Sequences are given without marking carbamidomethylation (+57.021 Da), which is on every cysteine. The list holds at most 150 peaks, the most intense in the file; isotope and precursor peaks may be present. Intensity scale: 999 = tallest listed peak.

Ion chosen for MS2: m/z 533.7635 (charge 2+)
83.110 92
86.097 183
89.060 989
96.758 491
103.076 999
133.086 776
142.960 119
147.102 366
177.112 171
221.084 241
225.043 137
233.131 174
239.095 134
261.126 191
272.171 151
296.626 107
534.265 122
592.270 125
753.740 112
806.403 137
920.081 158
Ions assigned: 592.270 = y5+, 806.403 = y7+ +TL, 261.126 = b2+ +M(ox)L, 233.131 = a2+, 86.097 = immonium L/I
Likeliest peptide: M(ox)LTLDSSQR (prob. 0.90)
Modified residues: oxidation on M1
Formula: C42H75N13O17S
Theoretical neutral mass: 1065.5125 Da
Precursor error: -0.0 ppm
Bond coverage: 2 of 8
Protein: mitogen-activated protein kinase (TRIADDRAFT_50163, B3RUV0)
Protein positions: 291-299

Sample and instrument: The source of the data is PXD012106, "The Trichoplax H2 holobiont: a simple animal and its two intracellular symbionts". The sample was prepared from Trichoplax sp. H2. Recorded for this sample: material: whole animals. Protease for the digest: trypsin. Spectra were recorded on Q Exactive using HCD fragmentation.